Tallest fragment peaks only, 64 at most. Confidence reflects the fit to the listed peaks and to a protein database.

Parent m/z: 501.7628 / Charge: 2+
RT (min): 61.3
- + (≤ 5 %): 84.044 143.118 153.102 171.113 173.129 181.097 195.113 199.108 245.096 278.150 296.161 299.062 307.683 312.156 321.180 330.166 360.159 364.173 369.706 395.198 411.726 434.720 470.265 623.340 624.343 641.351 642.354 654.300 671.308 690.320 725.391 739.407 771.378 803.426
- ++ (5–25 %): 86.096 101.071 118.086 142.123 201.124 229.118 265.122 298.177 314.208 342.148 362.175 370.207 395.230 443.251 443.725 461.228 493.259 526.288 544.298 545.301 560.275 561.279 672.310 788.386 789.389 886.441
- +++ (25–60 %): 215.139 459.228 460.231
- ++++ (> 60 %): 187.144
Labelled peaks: 118.086 y1 +V | 265.122 y2 +M(ox) | 362.175 y3 +P | 459.228 y4 +P | 560.275 y5 +T | 788.386 y7 +VE | 215.139 b2 +TI | 314.208 b3 +V | 443.251 b4 +E | 544.298 b5 +T | 641.351 b6 +P | 201.124 y2-CH4SO | 298.177 y3-CH4SO | 395.230 y4-CH4SO | 671.308 y6-H2O | 526.288 b5-H2O | 623.340 b6-H2O | 187.144 a2 | 171.113 internal TP-CO | 181.097 internal TP-H2O | 195.113 internal PP | 199.108 internal TP | 229.118 internal VE | 245.096 internal PM(ox) | 278.150 internal TPP-H2O | 296.161 internal TPP | 312.156 internal VET-H2O | 330.166 internal VET | 342.148 internal PPM(ox) | 84.044 imm E-H2O | 86.096 imm L/I
Ranking:
* TIVETPPM(ox)V (firm, 99%)
Bond coverage: 7 of 8 | From protein: Large ribosomal subunit protein uL3 (RPL3, P39023) | Neutral mass: 1001.511 Da

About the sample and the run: The analysed material came from Homo sapiens. Sample conditions: run type: fraction series; strain: SK-N-MC expressing HLA-A*02:01; material: cells; health: Ewing sarcoma; treatment: interferon gamma; dose: 100 IU/mL; time: 24 h; extract: HLA class I peptides (bb7.2 immunoprecipitation); fraction: 9. Digestion enzyme: none used. Which instrument and fragmentation? Orbitrap Fusion and HCD.